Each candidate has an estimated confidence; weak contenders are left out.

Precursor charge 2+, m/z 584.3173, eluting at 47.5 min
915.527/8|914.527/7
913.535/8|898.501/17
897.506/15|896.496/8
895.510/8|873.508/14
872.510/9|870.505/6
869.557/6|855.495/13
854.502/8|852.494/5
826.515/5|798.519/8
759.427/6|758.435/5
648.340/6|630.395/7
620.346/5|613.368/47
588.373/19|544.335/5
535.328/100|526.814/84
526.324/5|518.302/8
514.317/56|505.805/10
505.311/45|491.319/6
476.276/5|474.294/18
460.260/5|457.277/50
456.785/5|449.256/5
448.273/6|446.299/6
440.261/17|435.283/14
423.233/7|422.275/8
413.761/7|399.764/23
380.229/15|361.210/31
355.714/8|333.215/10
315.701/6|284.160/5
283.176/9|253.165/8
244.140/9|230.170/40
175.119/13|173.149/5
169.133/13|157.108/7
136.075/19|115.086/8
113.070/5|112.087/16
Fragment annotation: y1 +R at 175.12; b1 +[TMT6plex]-M at 361.21; b2 +L at 474.29; b3 +R at 630.40; b5 +PV at 826.52; b5 2+ at 413.76; y1-H2O at 157.11; y2-H3PO4 at 244.14; y4-H3PO4 at 440.26; b3-NH3 at 613.37; b4-NH3 2+ at 355.71; b6-H3PO4 2+ at 448.27; a1 at 333.22; a2 at 446.30; a5 at 798.52; prec-H3PO4 2+ at 535.33; R-NH3 immonium at 112.09; cleaved tag at 230.17
Candidate: [TMT6plex]-MLRPVS[Phospho]R (confidence 99%)
Elemental formula: C44[13C]4H88N14[15N]O14PS
Calculated monoisotopic mass: 1166.6198 Da
Share of listed intensity explained: 37%
Backbone bonds with an ion: 5 of 6
Species: Homo sapiens

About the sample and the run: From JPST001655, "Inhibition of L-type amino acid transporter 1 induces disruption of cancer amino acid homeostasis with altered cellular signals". Sampled organism(s): Homo sapiens. Experimental condition: material: biliary tract cancer cells; strain: KKU-100; time: 15 min; extract: Fe(III)-IMAC phosphopeptide enrichment. Proteolytic enzyme: trypsin. The peptides were measured on Q Exactive.